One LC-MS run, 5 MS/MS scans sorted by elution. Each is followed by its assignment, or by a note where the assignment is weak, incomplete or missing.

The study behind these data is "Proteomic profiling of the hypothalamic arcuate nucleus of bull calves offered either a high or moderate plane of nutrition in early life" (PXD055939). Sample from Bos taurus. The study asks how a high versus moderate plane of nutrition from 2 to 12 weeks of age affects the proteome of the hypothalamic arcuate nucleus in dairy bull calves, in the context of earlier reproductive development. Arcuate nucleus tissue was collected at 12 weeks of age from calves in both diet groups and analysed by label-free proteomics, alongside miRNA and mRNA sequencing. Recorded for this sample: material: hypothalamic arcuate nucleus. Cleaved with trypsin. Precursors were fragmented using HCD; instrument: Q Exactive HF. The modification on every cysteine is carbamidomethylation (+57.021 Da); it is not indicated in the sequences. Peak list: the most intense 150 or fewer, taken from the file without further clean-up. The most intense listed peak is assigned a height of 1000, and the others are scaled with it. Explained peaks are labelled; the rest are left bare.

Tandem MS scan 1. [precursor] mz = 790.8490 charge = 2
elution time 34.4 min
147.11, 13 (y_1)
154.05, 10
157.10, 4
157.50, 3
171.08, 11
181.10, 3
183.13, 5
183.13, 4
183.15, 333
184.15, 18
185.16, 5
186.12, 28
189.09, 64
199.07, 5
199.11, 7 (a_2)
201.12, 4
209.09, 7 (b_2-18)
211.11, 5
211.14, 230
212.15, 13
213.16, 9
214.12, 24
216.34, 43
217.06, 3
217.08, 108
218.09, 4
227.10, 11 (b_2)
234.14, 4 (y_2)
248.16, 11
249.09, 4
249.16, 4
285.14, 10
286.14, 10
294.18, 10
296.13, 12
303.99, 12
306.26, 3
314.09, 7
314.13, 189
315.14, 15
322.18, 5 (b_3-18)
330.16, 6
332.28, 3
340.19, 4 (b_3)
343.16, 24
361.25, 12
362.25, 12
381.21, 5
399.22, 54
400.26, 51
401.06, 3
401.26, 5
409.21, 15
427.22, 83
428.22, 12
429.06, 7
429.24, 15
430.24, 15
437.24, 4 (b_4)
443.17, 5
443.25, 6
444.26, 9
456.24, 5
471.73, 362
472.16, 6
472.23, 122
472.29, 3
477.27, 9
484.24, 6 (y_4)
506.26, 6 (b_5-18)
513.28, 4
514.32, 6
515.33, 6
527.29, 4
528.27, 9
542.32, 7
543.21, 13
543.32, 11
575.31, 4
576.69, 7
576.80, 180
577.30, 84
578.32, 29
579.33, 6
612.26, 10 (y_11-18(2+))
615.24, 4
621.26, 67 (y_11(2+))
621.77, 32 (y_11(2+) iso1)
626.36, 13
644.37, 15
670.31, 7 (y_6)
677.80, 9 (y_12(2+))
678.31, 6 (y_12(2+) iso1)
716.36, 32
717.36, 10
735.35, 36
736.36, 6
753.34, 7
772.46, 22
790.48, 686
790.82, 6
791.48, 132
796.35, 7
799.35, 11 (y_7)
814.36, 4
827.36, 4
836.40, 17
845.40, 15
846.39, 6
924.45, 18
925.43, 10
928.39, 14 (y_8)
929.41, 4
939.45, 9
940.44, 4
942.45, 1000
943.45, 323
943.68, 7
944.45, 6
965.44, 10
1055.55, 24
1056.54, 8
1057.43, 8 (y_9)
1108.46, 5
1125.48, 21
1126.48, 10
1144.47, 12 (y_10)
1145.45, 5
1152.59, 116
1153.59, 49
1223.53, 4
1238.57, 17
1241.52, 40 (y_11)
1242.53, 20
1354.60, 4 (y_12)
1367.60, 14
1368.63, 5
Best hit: EPLPSEEEGESYSK, 0.75; another sequence or form, 0.25

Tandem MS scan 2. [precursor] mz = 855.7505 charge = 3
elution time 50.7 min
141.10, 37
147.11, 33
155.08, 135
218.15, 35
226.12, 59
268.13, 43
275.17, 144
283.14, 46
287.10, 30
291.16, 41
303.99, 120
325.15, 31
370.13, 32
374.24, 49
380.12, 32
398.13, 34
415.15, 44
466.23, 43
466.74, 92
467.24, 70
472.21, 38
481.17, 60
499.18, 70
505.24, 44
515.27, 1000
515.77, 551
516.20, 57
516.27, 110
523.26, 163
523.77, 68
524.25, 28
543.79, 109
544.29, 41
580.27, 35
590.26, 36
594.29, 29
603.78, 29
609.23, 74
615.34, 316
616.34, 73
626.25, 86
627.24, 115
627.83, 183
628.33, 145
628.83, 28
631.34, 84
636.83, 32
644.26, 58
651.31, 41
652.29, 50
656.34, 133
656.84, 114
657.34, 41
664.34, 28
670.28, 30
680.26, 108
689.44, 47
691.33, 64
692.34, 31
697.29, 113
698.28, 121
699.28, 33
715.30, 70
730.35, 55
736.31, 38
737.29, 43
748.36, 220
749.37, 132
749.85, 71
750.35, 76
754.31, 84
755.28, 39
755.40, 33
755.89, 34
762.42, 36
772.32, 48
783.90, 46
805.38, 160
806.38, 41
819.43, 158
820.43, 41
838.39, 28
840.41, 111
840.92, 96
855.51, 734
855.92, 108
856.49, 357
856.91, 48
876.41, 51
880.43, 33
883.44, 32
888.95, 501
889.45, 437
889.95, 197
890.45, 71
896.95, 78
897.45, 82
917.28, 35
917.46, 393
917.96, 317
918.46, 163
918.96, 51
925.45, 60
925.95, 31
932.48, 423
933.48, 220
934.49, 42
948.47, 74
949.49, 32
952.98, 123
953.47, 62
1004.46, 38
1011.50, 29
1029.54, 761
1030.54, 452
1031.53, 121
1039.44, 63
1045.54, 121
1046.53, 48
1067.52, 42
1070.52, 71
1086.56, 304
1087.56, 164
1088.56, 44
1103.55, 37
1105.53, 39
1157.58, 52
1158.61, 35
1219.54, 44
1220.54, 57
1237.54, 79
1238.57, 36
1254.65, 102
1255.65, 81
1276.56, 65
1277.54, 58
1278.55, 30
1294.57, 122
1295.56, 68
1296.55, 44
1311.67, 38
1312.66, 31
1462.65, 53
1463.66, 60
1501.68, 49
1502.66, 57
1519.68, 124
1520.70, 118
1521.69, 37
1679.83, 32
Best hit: no peptide assigned

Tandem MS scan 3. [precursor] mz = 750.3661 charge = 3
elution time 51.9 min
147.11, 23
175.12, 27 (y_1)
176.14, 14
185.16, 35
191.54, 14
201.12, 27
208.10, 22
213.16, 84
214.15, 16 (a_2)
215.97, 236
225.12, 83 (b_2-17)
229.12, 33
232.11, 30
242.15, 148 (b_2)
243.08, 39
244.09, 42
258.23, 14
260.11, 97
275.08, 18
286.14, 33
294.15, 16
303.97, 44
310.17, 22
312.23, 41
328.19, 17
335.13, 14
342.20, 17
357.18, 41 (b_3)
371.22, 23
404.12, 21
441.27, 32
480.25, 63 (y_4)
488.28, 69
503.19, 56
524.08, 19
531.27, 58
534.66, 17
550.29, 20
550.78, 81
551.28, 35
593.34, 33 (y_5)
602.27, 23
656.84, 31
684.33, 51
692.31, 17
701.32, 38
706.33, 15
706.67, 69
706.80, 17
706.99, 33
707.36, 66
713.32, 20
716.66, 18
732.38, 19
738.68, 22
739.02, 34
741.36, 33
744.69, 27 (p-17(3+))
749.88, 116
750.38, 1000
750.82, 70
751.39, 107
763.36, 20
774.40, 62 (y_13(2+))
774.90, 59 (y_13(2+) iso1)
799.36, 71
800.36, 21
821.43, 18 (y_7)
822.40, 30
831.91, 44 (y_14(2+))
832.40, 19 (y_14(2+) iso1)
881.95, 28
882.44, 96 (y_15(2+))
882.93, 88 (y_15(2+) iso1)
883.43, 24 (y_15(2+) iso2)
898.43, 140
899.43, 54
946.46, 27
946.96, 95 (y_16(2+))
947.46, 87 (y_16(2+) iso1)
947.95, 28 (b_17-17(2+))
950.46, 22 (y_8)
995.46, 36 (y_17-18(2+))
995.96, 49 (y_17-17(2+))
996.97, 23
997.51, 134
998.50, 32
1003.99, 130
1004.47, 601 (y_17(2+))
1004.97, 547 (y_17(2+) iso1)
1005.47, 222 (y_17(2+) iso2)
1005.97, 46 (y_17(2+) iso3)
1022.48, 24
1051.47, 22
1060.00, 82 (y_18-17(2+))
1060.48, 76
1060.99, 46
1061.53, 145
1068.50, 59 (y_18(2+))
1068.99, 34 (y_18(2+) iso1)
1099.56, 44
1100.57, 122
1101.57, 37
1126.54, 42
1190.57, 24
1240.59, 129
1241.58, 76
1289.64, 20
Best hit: LQDETN[Deamidated]QRLEAENNLAAYR, 0.55; LQDETNQRLEAENN[Deamidated]LAAYR, 0.25; LQDETNQRLEAEN[Deamidated]NLAAYR, 0.15
From protein: Glial fibrillary acidic protein (GFAP, Q28115)

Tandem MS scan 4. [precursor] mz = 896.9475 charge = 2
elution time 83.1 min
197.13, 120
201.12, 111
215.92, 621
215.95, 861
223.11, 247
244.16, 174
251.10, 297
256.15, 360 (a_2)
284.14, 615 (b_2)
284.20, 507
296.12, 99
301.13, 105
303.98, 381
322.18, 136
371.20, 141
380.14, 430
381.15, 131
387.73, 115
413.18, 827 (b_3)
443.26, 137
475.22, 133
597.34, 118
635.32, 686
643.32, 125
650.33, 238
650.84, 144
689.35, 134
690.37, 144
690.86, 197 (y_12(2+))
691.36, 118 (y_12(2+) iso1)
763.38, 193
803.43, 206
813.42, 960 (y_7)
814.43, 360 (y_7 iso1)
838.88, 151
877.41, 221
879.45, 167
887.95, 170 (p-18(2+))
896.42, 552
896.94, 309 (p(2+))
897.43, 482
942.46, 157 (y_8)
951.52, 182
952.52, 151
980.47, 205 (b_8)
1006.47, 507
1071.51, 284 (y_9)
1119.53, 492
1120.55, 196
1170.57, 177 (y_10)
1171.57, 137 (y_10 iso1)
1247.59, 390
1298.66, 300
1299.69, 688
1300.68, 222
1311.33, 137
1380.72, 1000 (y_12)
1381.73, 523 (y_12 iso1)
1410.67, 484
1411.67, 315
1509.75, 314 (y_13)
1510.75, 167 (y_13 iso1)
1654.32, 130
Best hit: PWEPLVEEPPASQWK, 0.90
Explained intensity: 36%
Bond coverage: 6 of 14
From protein: NADH dehydrogenase [ubiquinone] 1 alpha subcomplex subunit 5 (NDUFA5, P23935)

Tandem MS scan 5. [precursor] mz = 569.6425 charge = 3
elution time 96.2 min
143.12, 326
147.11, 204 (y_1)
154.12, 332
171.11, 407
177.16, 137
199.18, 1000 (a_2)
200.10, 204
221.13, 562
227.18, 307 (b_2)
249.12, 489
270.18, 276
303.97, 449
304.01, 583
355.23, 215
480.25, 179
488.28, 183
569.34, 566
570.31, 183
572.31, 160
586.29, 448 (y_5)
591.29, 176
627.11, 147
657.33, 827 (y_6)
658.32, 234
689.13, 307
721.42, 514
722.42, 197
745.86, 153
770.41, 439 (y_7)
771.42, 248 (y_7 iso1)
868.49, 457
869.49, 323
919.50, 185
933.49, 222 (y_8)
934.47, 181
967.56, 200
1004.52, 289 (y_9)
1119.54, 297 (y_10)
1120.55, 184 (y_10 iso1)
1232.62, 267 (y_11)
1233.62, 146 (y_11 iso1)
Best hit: ILTFLDAYLASSHQK, 0.99
Explained intensity: 37%
Bond coverage: 9 of 14
From protein: T-complex 11 like 1 (TCP11L1, A0A3Q1LT06)